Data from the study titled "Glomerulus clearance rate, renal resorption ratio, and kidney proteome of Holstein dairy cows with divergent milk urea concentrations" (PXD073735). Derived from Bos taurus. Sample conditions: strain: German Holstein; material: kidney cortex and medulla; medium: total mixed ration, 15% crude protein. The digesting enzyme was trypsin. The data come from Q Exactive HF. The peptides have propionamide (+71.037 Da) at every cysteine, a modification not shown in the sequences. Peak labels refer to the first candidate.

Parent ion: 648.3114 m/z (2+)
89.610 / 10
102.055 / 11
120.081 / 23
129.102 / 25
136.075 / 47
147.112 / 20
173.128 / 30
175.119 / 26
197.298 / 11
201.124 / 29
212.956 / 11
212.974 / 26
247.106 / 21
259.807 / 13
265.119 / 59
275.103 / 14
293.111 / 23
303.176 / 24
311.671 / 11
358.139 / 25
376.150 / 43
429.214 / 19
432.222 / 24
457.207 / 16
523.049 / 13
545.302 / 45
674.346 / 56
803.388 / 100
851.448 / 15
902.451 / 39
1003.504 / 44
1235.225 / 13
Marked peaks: y1 = 175.119; y3 = 303.176; y4 = 432.222; y5 = 545.302; y6 = 674.346; y7 = 803.388; y8 = 902.451; y9 = 1003.504; b2 = 293.111; b2-H2O = 275.103; b3-H2O = 376.150; a1 = 102.055; a2 = 265.119; int TV-CO = 173.128; int TV = 201.124; imm(Y) = 136.075
Top hit: EYTVEEIEAGR
Chance of being right: 0.99
Molecular formula: C55H86N14O22
Precursor error: +3.2 ppm
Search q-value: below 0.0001
Taxon: Bos taurus
Order taken from the database: E1-Y2, A9-G10